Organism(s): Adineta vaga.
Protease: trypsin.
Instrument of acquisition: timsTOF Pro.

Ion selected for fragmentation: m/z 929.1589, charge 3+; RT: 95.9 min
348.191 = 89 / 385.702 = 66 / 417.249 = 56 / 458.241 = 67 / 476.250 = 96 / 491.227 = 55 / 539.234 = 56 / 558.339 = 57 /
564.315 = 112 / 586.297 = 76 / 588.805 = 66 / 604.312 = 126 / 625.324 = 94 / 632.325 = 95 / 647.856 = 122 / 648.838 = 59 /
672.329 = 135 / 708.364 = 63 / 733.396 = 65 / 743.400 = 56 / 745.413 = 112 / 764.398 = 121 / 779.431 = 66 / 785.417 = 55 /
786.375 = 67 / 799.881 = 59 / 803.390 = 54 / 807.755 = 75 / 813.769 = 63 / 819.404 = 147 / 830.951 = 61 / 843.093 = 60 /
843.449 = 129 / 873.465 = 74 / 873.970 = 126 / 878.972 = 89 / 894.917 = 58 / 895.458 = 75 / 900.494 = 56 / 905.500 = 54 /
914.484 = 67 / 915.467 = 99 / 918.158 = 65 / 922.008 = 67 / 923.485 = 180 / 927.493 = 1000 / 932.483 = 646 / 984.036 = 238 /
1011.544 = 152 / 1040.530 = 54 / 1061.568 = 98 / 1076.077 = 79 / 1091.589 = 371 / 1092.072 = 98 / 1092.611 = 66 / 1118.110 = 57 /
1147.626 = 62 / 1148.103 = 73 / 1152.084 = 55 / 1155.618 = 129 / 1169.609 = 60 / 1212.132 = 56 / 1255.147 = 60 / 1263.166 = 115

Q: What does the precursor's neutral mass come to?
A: 2784.455 Da = 3 × (m/z − 1.00728).

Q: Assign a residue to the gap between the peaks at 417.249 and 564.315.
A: The residue matching the gap of 147.066 is phenylalanine (F), residue mass 147.068.

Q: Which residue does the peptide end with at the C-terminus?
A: Arginine, symbol R.

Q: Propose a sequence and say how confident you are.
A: LFSQQSQLPPHIIQQLYEAFIER [0.99]

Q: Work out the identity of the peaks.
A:
417.249 → y3
564.315 → y4
764.398 → y6
1040.530 → y8
648.838 → y10(2+)
878.972 → y14(2+)
927.493 → y15(2+)
984.036 → y16(2+)
1091.589 → y18(2+)
1155.618 → y19(2+)
1263.166 → y21(2+)
348.191 → b3
476.250 → b4
604.312 → b5
819.404 → b7
932.483 → b8
632.325 → b11(2+)
745.413 → b13(2+)
873.465 → b15(2+)
1011.544 → b17(2+)
1076.077 → b18(2+)
458.241 → b4-H2O
586.297 → b5-H2O
914.484 → b8-H2O
915.467 → b8-NH3
923.485 → p-NH3(3+)
491.227 → internal FSQQ
558.339 → internal PPHII
873.970 → b15(2+)+i

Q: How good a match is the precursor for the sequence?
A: The mass error is -1.8 ppm, as the calculated m/z is 929.1606.

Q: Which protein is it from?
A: EF-hand domain-containing protein (EDS130_LOCUS24039, A0A814UVM1, Adineta ricciae), residues 18 to 40 (other genes whose proteins hold it: 1).

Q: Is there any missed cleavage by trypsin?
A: No site was missed.